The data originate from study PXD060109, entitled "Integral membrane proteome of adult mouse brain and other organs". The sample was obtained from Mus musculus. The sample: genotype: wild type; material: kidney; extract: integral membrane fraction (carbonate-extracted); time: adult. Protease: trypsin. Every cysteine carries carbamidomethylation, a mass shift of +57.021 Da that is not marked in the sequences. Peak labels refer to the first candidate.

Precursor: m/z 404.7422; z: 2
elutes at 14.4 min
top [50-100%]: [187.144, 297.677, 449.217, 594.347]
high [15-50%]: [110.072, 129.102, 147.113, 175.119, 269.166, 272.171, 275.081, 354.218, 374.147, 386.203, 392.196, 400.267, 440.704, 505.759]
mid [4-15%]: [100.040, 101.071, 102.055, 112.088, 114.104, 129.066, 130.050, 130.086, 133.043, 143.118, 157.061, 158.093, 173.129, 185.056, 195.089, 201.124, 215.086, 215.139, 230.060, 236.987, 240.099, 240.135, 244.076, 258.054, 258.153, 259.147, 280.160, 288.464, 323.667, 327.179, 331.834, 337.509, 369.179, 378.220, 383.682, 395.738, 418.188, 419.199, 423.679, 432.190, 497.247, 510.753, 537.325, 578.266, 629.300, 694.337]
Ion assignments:
110.072  imm(H)
112.088  imm(R-NH3)
158.093  y1-NH3
175.119  y1
187.144  a2
195.089  GH internal
215.139  b2
272.171  y2
297.677  y5^2+
354.218  y6^2+
395.738  p-H2O^2+
400.267  y3
594.347  y5
Sequences that fit:
#1 TLGHKPR (very high, 98%)
Modifications: none | Monoisotopic mass: 807.4715 Da | Mass error: -2.1 ppm | Explained intensity: 42% | Taxon: Mus musculus | Order taken from the database: G3-H4